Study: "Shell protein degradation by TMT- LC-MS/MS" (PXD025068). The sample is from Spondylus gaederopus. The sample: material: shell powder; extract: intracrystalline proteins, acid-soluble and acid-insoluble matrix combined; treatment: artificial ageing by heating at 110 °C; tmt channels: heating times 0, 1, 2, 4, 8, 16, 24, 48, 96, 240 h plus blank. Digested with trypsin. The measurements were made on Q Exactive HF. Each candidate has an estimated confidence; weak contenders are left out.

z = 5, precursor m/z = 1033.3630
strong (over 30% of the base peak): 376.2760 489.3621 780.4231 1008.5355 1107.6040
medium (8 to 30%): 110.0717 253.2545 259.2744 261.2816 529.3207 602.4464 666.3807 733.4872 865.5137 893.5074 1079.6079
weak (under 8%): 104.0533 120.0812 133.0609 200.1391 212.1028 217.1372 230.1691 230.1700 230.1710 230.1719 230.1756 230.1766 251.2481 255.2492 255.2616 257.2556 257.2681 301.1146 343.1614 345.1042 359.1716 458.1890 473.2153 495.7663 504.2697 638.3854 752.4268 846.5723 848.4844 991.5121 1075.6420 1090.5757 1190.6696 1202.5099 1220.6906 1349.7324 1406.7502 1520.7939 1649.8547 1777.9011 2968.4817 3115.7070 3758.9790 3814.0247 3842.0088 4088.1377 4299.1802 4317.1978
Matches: {"[+229.1629]-LGEHNIDVLEGNEQFINAAK[+229.1629]IITHPNFNGNTLDNDIMLIK[+229.1629]": "99%"}
Elemental formula: C221[13C]12H372N57[15N]3O69S
Cleavages seen: 20 of 39
Neutral mass: 5161.779 Da
Residues whose order the peaks leave open: L1-E3, E13-Q14, F15-H24, P25-N30, T31-L32, N34-D35
Fragment ions:
- 1008.5355: b7
- 780.4231: b5
- 489.3621: y2
- 376.2760: y1
- 1107.6040: b8
- 733.4872: y4
- 602.4464: y3
- 666.3807: b4
- 893.5074: b6
- 110.0717: Imm-H
- 1079.6079: a8
- 529.3207: b3
- 865.5137: a6
- 1220.6906: b9
- 991.5121: b7-NH3
- 1349.7324: b10
- 4317.1978: b35
- 343.1614: internal NID
- 846.5723: y5
- 638.3854: a4
- 4299.1802: b35-H2O
- 345.1042: internal DND
- 120.0812: Imm-F
- 230.1710: tag ion
- 1406.7502: b11
- 104.0533: Imm-M
- 1777.9011: b14
- 752.4268: a5
- 1520.7939: b12
- 212.1028: internal PN
- 3115.7070: b24
- 3758.9790: b30
- 3842.0088: b31-H2O
- 4088.1377: b33
- 3814.0247: y30
- 301.1146: internal EGN
- 458.1890: internal LDND
- 1190.6696: y8
- 473.2153: internal PNFN
- 495.7663: b7-H2O++
- 1075.6420: y7
- 359.1716: internal PNF
- 1090.5757: b8-NH3